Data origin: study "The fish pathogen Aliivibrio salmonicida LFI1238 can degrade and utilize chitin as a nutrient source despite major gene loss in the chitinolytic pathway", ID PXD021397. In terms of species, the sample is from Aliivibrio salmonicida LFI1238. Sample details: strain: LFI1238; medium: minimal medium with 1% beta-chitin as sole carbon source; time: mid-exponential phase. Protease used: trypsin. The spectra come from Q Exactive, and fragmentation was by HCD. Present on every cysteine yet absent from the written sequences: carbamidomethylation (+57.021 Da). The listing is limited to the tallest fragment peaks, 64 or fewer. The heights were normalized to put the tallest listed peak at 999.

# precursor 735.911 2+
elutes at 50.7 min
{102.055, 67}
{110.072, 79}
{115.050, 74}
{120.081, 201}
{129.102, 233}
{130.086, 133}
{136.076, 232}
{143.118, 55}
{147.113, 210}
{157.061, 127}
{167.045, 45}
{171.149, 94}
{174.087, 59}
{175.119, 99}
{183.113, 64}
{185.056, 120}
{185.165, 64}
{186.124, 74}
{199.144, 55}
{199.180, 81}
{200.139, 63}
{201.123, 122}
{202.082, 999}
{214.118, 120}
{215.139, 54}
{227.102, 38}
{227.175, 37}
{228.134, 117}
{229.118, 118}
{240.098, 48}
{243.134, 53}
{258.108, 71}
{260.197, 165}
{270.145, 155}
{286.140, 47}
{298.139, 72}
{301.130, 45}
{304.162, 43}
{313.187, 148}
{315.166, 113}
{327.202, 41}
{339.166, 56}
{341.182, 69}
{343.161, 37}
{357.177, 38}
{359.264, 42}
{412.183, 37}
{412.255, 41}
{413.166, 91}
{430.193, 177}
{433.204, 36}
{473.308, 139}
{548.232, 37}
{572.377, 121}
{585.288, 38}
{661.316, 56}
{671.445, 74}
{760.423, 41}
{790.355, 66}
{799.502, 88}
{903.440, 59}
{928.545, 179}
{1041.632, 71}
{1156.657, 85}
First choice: SNLDIEQVVNVLK (confidence 99%)
Molecular formula: C64H111N17O22 | Calculated mass: 1469.8090 Da | Bonds covered: 11 of 12 | Protein match: 6-phosphogluconate dehydrogenase (VSAL_I1304, B6EK39) | Organism: Aliivibrio salmonicida | Neutral mass: 1469.807 Da | Order taken from the database: S1-N2
Ion assignments: {"202.082": "b2", "129.102": "y1-H2O", "147.113": "y1", "928.545": "y8", "430.193": "b4", "260.197": "y2", "313.187": "internal VVN", "473.308": "y4", "130.086": "y1-NH3", "201.123": "internal LD-CO", "572.377": "y5", "185.056": "b2-NH3", "214.118": "internal VN", "229.118": "internal LD", "228.134": "internal NL", "315.166": "b3", "171.149": "internal VV-CO", "413.166": "b4-NH3", "799.502": "y7", "1156.657": "y10", "186.124": "internal VN-CO", "671.445": "y6", "298.139": "b3-NH3", "258.108": "internal EQ", "1041.632": "y9", "102.055": "immonium E", "200.139": "internal NL-CO", "174.087": "a2", "339.166": "internal EQV-H2O", "199.144": "internal VV", "215.139": "internal IE-CO", "243.134": "internal IE", "240.098": "internal EQ-H2O", "359.264": "y3", "327.202": "internal QVV", "412.255": "internal VVNV", "357.177": "internal EQV", "412.183": "b4-H2O", "343.161": "internal NLD"}